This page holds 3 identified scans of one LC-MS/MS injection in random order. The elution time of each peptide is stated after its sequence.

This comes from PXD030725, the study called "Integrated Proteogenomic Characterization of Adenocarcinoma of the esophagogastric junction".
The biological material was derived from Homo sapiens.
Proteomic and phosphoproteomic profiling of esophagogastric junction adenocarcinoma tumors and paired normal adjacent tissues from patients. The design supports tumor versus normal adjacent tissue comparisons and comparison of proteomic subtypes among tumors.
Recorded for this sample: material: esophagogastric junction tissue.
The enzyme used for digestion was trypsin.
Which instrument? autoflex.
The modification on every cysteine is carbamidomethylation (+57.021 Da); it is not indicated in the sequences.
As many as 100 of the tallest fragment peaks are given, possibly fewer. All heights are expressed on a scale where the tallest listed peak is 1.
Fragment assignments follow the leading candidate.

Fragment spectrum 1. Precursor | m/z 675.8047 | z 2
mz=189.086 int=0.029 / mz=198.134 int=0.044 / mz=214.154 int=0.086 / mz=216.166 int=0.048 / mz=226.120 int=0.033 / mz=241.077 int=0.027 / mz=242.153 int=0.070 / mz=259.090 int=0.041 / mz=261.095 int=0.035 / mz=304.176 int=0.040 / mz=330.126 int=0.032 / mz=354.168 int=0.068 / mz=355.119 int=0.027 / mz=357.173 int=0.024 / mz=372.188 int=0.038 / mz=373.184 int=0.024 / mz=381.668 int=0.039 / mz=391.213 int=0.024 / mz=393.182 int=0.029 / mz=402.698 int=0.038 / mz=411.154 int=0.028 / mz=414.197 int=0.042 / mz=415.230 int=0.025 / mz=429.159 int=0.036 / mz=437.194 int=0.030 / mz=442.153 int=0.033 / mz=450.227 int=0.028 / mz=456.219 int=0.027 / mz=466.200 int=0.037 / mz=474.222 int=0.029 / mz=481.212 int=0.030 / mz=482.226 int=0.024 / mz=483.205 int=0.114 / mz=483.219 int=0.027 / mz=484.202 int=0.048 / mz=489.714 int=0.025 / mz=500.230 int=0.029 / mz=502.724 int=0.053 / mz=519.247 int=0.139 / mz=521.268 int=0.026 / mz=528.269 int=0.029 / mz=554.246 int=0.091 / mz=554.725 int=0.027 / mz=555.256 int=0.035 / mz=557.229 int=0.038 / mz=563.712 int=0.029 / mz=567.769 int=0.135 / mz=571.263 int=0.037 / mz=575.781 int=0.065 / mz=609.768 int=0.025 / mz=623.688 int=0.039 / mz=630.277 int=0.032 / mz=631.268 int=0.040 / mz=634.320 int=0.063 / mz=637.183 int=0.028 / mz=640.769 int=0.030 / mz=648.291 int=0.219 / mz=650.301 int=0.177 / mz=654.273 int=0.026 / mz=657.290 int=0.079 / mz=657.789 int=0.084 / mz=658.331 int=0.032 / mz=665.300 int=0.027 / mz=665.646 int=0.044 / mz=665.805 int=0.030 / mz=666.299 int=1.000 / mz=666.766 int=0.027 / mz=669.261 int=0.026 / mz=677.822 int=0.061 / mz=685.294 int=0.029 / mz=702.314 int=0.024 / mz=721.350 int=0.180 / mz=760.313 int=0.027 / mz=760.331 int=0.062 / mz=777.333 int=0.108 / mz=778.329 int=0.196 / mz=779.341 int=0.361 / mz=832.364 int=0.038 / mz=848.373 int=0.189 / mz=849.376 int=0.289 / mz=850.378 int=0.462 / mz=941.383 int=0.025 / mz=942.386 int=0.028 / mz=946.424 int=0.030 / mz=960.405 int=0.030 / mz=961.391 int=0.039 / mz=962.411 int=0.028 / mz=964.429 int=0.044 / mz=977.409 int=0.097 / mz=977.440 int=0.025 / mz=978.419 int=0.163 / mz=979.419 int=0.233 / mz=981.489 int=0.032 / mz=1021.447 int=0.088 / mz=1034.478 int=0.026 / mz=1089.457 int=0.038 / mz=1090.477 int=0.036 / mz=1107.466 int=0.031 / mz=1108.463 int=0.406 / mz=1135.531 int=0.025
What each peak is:
mz,ion
450.227,y4
634.320,y6
721.350,y7
850.378,y8
964.429,y9
1021.447,y10
567.769,y11²⁺
630.277,b6
1089.457,b11
519.247,y5-H2O
832.364,y8-H2O
946.424,y9-H2O
502.724,y10-NH3²⁺
483.219,b5-H2O
484.202,b5-NH3
189.086,a2
Peptide candidates:
  SELGNQ[Deamidated]SPSTSSR (99%)
Recorded at 9.8 min

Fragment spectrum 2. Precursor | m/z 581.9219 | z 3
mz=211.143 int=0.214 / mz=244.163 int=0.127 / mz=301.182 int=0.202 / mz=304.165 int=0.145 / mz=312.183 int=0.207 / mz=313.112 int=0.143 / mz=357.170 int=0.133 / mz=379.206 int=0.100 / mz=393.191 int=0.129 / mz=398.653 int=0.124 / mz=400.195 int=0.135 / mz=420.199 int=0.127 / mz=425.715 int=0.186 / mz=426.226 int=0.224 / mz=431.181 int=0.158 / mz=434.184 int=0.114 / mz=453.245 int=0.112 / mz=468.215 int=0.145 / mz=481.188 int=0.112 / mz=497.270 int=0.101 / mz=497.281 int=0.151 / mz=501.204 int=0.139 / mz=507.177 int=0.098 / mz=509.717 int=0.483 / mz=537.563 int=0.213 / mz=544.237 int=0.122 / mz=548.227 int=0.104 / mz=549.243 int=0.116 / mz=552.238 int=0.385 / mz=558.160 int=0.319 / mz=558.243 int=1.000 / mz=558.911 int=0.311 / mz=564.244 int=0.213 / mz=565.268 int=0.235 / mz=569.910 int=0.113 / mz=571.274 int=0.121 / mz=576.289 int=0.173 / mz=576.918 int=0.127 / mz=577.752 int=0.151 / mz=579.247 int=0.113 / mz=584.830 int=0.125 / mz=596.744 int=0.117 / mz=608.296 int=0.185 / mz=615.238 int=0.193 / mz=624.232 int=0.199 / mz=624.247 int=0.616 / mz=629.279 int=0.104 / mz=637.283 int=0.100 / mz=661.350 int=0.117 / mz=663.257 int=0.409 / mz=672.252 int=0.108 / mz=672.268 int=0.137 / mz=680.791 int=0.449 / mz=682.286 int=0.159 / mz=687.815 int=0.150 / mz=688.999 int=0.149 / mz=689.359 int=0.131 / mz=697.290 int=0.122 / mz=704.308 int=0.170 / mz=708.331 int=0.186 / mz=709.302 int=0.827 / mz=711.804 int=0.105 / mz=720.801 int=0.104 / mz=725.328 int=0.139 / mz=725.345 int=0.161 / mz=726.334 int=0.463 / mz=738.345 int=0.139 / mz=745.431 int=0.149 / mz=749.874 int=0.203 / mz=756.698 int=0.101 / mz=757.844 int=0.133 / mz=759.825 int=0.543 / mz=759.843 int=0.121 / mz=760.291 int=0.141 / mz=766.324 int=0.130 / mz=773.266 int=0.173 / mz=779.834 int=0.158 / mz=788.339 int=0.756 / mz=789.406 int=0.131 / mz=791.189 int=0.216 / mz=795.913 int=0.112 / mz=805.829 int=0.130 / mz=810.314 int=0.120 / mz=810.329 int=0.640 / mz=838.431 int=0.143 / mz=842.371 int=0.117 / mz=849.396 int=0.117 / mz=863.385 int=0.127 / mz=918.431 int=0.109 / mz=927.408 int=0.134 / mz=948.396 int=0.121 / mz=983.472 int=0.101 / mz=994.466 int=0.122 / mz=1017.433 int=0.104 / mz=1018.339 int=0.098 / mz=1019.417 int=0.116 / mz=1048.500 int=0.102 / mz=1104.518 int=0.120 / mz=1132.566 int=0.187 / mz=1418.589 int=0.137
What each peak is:
mz,ion
304.165,y2
548.227,y4
663.257,y5
810.329,y6
509.717,y8²⁺
624.247,y11²⁺
680.791,y12²⁺
709.302,y13²⁺
759.825,y14²⁺
788.339,y15²⁺
558.243,y16³⁺
497.270,b6
726.334,b9
720.801,b15²⁺
501.204,y8-NH3²⁺
615.238,y11-H2O²⁺
672.268,y12-NH3²⁺
779.834,y15-NH3²⁺
708.331,b9-H2O
711.804,b15-H2O²⁺
Peptide candidates:
  APGTGLGGDAHFDEDER (99%)
Recorded at 23.9 min

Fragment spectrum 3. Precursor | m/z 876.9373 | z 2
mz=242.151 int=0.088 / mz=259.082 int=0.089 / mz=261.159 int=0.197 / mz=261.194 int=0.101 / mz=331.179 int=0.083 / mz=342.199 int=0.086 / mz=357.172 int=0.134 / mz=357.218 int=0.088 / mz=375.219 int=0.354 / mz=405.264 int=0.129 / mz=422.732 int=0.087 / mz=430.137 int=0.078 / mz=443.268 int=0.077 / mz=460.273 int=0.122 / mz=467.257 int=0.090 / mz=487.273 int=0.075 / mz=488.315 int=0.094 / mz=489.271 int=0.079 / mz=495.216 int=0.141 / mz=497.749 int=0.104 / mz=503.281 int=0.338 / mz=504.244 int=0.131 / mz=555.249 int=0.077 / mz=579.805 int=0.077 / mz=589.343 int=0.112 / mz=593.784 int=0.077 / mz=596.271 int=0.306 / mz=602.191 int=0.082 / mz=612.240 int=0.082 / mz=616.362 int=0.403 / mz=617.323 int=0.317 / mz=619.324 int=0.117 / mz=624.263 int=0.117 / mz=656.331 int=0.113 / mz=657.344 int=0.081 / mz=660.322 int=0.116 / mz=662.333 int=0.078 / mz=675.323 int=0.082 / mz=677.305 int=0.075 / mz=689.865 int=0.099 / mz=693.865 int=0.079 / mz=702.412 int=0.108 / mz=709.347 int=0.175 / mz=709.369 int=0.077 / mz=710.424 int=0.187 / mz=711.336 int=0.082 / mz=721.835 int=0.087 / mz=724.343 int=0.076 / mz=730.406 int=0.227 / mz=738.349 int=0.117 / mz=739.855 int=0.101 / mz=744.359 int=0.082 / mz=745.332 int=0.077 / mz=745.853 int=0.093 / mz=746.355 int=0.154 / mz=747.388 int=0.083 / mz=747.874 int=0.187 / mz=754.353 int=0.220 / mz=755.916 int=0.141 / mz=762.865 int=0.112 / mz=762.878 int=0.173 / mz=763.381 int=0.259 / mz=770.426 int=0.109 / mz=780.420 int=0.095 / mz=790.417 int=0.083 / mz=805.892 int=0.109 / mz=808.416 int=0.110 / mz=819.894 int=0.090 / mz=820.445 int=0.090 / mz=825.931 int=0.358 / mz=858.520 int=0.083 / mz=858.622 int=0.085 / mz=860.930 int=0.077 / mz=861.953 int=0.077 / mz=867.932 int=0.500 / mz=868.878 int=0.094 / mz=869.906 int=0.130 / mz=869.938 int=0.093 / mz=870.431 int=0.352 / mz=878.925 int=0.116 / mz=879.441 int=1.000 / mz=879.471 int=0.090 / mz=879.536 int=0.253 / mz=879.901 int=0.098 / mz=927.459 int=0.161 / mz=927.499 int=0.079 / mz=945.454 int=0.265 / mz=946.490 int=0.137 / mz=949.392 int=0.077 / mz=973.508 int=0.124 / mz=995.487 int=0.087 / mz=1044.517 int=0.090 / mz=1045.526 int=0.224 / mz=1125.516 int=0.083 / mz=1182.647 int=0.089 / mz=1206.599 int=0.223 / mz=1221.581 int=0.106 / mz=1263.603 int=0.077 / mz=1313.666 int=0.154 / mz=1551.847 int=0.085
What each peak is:
mz,ion
656.331,y6
945.454,y9
1044.517,y10
762.878,y14²⁺
495.216,b4
596.271,b5
709.347,b6
808.416,b7
675.323,b12²⁺
754.353,b14²⁺
927.459,y9-H2O
790.417,b7-H2O
745.332,b14-H2O²⁺
780.420,a7
867.932,precursor-H2O²⁺
763.381,y14²⁺ isotope
Peptide candidates:
  LDEHTLVTTSHDASVK (99%)
Recorded at 44.2 min